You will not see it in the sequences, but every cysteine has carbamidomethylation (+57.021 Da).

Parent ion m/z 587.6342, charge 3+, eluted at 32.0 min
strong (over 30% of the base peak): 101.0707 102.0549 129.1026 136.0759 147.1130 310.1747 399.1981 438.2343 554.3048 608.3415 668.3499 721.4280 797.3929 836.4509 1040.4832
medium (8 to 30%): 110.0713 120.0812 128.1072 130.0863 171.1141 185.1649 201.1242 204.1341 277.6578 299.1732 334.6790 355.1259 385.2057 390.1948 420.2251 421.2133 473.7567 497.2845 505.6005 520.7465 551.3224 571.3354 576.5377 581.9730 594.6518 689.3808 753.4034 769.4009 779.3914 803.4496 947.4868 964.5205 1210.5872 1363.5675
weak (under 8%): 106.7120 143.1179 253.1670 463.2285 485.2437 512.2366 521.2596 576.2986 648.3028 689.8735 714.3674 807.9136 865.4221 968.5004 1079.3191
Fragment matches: y1+ = 147.1130; y2+ = 310.1747; y3+ = 438.2343; y4+ = 551.3224; y5+ = 608.3415; y6+ = 721.4280; y7+ = 836.4509; y8+ = 964.5205; b4+ = 497.2845; b5+ = 554.3048; b5++ = 277.6578; b6+ = 668.3499; b6++ = 334.6790; b7+ = 797.3929; b7++ = 399.1981; b8++ = 463.2285; b9+ = 1040.4832; b9++ = 520.7465; b11+ = 1210.5872; y1-H2O+ = 129.1026; y1-NH3+ = 130.0863; y3-H2O+ = 420.2251; y3-NH3+ = 421.2133; y8-NH3+ = 947.4868; y8-H2O++ = 473.7567; b7-H2O+ = 779.3914; b7-H2O++ = 390.1948; b9-NH3++ = 512.2366; a1+ = 128.1072; a7+ = 769.4009; int LG-CO = 143.1179; int LG = 171.1141; int GIQ = 299.1732; imm Q = 101.0707; imm E = 102.0549; imm Y = 136.0759
First choice: [Acetyl]-LRNAGNEQDLGIQYK
Assignment confidence: 0.99
Next best: none close
PTMs: acetylation on the N-terminus | Explained intensity: 78% | Bond coverage: 11 of 14 | Protein: Catenin alpha-1 (CTNNA1, P35221) | Order not shown by the fragments: L1-A4

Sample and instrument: The sample under study is from Homo sapiens. Protein digestion was performed with trypsin. The spectra were recorded with HCD fragmentation.